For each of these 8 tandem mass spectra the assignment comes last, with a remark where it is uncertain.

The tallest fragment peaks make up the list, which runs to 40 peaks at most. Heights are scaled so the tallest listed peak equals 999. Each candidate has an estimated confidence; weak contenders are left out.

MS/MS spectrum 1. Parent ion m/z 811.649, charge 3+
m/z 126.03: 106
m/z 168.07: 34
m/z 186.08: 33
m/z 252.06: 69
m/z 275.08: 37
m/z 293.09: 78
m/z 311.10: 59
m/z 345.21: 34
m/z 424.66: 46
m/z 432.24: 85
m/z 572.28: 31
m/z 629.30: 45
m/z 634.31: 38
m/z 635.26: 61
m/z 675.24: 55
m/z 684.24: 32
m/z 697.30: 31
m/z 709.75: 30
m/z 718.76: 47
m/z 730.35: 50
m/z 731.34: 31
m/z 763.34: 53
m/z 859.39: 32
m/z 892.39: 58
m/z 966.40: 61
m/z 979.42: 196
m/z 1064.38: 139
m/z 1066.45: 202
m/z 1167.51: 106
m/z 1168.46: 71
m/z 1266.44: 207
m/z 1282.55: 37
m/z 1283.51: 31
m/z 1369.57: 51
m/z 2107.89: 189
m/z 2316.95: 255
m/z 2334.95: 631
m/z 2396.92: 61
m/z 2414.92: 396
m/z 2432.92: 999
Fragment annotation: 2432.92 = precursor, 1266.44 = b11, 1066.45 = y10, 979.42 = y9, 1064.38 = b9, 1167.51 = y11, 432.24 = y4, 1168.46 = b11-H3PO4, 966.40 = b9-H3PO4, 635.26 = b12-H3PO4++, 892.39 = y8, 675.24 = b12-H2O++, 763.34 = y7, 1369.57 = y13, 718.76 = b13-H2O++, 424.66 = b7++, 634.31 = y6, 1282.55 = y12, 345.21 = y3, 684.24 = b12++
Candidate peptides: {"RQSGHS(+79.97)DTDSDTSSEESDSPTK": "tentative, 60%", "RQS(+79.97)GHSDTDSDTSSEESDSPTK": "doubtful, 35%"}
The site of the modification is ambiguous.
Organism: Exaiptasia diaphana

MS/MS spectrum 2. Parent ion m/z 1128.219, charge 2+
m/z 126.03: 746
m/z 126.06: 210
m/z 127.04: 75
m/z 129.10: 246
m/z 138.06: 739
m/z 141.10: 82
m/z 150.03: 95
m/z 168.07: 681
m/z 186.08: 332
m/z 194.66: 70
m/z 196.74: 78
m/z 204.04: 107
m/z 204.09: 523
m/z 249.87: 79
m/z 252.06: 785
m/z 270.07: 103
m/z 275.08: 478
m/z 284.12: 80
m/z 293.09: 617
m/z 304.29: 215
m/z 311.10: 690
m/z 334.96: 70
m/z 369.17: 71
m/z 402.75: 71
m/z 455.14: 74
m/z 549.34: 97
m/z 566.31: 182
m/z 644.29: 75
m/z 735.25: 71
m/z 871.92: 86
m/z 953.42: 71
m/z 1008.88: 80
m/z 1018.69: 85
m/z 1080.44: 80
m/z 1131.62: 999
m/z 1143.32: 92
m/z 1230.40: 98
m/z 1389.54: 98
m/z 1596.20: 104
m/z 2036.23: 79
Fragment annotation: none made
Candidate peptides: no reliable match

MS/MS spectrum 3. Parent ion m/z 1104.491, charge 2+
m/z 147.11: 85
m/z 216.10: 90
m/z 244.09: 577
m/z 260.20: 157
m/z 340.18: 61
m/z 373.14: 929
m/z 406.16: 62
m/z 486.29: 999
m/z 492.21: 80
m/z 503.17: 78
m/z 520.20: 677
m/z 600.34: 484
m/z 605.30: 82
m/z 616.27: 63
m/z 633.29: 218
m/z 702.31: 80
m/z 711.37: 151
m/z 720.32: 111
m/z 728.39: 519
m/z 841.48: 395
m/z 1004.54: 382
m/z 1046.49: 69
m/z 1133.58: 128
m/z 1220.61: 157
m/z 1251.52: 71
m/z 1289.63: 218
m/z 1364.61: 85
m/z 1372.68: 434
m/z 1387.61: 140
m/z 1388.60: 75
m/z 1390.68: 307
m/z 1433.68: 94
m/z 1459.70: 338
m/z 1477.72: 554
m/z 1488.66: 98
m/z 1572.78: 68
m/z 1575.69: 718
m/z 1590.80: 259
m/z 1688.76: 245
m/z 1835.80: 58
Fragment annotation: 486.29 = y4, 373.14 = b3, 1575.69 = y13, 520.20 = b4, 244.09 = b2, 1477.72 = y13-H3PO4, 728.39 = y6, 600.34 = y5, 841.48 = y7, 1004.54 = y8, 1390.68 = y12-H3PO4, 1590.80 = y14-H3PO4, 1688.76 = y14, 633.29 = b5, 260.20 = y2, 1220.61 = y10, 711.37 = y6-NH3, 1387.61 = y11, 1133.58 = y9, 720.32 = b6, 1488.66 = y12, 216.10 = a2, 147.11 = y1, 605.30 = a5, 702.31 = b6-H2O, 492.21 = a4, 503.17 = b4-NH3, 616.27 = b5-NH3, 406.16 = internal EEF, 340.18 = internal PEL
Candidate peptides: {"NEEFLSTS(+79.97)SEYIQNPELK": "fairly confident, 95%"}
Modified residues: phosphorylation on S8; Theoretical neutral mass: 2206.9671 Da; Backbone bonds with an ion: 15 of 17; Organism: Exaiptasia diaphana; Residues whose order the peaks leave open: N1-E2, P15-E16

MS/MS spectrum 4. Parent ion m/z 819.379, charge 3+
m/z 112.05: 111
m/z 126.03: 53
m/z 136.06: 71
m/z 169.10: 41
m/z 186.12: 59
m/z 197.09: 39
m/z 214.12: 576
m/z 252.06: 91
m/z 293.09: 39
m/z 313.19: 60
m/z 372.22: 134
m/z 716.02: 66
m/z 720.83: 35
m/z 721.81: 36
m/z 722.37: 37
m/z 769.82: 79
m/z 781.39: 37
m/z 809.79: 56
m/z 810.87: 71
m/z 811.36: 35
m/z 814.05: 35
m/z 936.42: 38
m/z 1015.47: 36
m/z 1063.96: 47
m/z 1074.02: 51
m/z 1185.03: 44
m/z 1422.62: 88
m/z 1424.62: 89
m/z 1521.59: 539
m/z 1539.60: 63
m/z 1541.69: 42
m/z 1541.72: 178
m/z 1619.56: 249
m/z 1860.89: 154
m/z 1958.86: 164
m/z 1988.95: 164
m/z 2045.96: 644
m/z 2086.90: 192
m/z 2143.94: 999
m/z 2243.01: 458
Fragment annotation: 2143.94 = y21, 2045.96 = y21-H3PO4, 214.12 = b2, 2243.01 = y22, 2086.90 = y20, 1541.72 = y14, 1958.86 = y18, 1988.95 = y20-H3PO4, 1860.89 = y18-H3PO4, 372.22 = y3, 313.19 = b3, 186.12 = a2, 1063.96 = y21-NH3++, 197.09 = b2-NH3, 936.42 = y17++, 722.37 = y14-H3PO4++
Candidate peptides: {"VNVGGASNTDGPSRGS(+79.97)GEYAKPQK": "tentative, 40%", "VNVGGASNTDGPS(+79.97)RGSGEYAKPQK": "doubtful, 30%", "VNVGGASNTDGPSRGSGEY(+79.97)AKPQK": "doubtful, 20%"}
The site of the modification is ambiguous.

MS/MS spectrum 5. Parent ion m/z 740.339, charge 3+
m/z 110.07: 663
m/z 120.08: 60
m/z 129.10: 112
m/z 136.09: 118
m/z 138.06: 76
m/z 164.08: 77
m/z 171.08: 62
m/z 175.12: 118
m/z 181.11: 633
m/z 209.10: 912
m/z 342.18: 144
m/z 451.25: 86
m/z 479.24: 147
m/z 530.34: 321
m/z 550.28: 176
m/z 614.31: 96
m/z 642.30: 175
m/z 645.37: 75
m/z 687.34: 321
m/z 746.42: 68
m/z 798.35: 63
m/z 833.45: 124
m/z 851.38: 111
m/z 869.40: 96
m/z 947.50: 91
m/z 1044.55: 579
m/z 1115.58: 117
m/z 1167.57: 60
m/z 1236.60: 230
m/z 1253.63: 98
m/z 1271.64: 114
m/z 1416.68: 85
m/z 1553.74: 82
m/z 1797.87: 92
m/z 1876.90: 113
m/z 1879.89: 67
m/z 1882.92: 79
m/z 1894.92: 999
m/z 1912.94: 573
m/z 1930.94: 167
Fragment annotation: 209.10 = b2, 110.07 = H immonium, 181.11 = a2, 1044.55 = y9, 1912.94 = y17-H3PO4, 530.34 = y4, 687.34 = b6, 550.28 = b5, 642.30 = internal PPFHY, 479.24 = internal PPFH, 342.18 = internal PPF, 833.45 = y7, 175.12 = y1, 1115.58 = y10, 1271.64 = y12-H3PO4, 947.50 = y8, 645.37 = y5, 746.42 = y6, 120.08 = F immonium
Candidate peptides: {"HAPPFHYSS(+79.97)APNSTDKLNR": "tentative, 55%", "HAPPFHYS(+79.97)SAPNSTDKLNR": "tentative, 40%", "HAPPFHY(+79.97)SSAPNSTDKLNR": "doubtful, 5%"}
The site of the modification is ambiguous.

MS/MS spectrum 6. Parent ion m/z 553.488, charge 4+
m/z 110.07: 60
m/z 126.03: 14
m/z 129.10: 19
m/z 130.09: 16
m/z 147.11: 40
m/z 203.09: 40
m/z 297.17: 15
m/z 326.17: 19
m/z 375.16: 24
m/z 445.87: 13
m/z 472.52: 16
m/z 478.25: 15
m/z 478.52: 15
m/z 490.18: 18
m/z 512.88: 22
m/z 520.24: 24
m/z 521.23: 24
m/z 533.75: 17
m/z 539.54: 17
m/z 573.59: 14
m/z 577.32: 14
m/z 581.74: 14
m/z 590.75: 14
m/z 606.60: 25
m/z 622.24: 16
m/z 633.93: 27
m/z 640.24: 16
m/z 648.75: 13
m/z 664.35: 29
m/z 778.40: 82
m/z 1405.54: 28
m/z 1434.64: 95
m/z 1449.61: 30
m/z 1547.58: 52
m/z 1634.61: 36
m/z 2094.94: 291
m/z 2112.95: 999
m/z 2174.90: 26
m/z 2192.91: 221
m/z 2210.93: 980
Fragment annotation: 2210.93 = precursor, 1434.64 = y13, 778.40 = y7, 110.07 = H immonium, 1547.58 = b14, 147.11 = y1, 1634.61 = b15, 1449.61 = b14-H3PO4, 664.35 = y6, 129.10 = y1-H2O, 490.18 = b9++, 130.09 = y1-NH3, 622.24 = b6-H2O, 640.24 = b6, 478.25 = y4, 297.17 = b3-H3PO4, 478.52 = b13+++, 577.32 = y5, 648.75 = b12++
Candidate peptides: {"RAS(+79.97)TGSHSDETSHNSVTTEK": "leaning, 75%", "RAST(+79.97)GSHSDETSHNSVTTEK": "doubtful, 15%", "RASTGS(+79.97)HSDETSHNSVTTEK": "doubtful, 5%"}
The site of the modification is ambiguous.
Organism: Exaiptasia diaphana

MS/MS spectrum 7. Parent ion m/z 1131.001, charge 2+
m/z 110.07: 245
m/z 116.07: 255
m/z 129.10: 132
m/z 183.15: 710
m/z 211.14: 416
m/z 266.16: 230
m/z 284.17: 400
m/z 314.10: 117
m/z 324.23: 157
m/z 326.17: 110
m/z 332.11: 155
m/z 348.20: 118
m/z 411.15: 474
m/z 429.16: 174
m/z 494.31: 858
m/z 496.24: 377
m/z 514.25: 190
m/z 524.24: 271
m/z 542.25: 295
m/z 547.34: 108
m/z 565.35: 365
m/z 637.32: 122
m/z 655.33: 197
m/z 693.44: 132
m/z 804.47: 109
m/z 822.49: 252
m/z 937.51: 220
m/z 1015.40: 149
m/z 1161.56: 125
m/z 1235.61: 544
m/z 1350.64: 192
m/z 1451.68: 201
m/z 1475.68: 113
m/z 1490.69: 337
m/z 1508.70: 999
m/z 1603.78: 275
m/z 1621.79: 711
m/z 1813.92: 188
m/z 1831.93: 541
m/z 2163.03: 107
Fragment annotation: 1508.70 = y15-H3PO4, 494.31 = y4, 1621.79 = y16-H3PO4, 183.15 = internal PI-CO, 1235.61 = y12-H3PO4, 1831.93 = y18-H3PO4, 411.15 = b4-H2O, 211.14 = internal PI, 284.17 = y2, 565.35 = y5, 542.25 = b5, 524.24 = b5-H2O, 822.49 = y7, 110.07 = H immonium, 266.16 = y2-H2O, 937.51 = y8, 1451.68 = y14-H3PO4, 655.33 = b6, 1350.64 = y13-H3PO4, 514.25 = a5, 429.16 = b4, 324.23 = internal PIL, 332.11 = b3, 693.44 = y6, 129.10 = y1-H2O, 637.32 = b6-H2O, 348.20 = internal PLH, 314.10 = b3-H2O, 326.17 = internal DPI, 804.47 = y7-H2O
Candidate peptides: {"ESDPILGTDGS(+79.97)GDDEKAPLHK": "confident, 98%"}
Modified residues: phosphorylation on S11; Theoretical neutral mass: 2259.9897 Da; Backbone bonds with an ion: 10 of 20; Organism: Exaiptasia diaphana; Residues whose order the peaks leave open: E1-D3, G7-D13, P18-L19, H20-K21

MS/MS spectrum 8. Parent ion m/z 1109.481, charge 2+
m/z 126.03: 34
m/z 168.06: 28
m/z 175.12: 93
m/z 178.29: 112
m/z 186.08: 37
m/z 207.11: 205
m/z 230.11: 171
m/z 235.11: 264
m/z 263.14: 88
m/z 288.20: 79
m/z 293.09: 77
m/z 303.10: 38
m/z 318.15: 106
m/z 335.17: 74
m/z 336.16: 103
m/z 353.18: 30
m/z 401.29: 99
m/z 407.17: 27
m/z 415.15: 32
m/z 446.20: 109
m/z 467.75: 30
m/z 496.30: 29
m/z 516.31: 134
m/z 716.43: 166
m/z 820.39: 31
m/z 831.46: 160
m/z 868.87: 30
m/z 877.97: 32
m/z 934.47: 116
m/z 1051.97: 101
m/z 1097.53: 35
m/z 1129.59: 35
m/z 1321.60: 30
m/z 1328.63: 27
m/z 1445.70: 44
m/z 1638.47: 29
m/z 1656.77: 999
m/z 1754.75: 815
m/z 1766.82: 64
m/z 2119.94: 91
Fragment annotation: 1656.77 = y15-H3PO4, 1754.75 = y15, 235.11 = b2, 207.11 = a2, 230.11 = internal TQ, 716.43 = y6, 831.46 = y7, 516.31 = y4, 446.20 = b4-H2O, 318.15 = b3-H2O, 336.16 = b3, 401.29 = y3, 175.12 = y1, 288.20 = y2, 1097.53 = y9, 415.15 = internal PDSD, 868.87 = y15-H2O++
Candidate peptides: {"SFTQPDSDNES(+79.97)VDSLDILR": "fairly confident, 95%"}
Modified residues: phosphorylation on S11; Theoretical neutral mass: 2216.9475 Da; Backbone bonds with an ion: 10 of 18; Residues whose order the peaks leave open: S1-F2, P5-E10, S11-V12, S14-L15

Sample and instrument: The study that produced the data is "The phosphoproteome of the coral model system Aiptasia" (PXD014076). Sample source (organism): Exaiptasia diaphana. Proteolysis was carried out with trypsin. Fragments with a clear isotope pattern were recalculated as singly charged ions.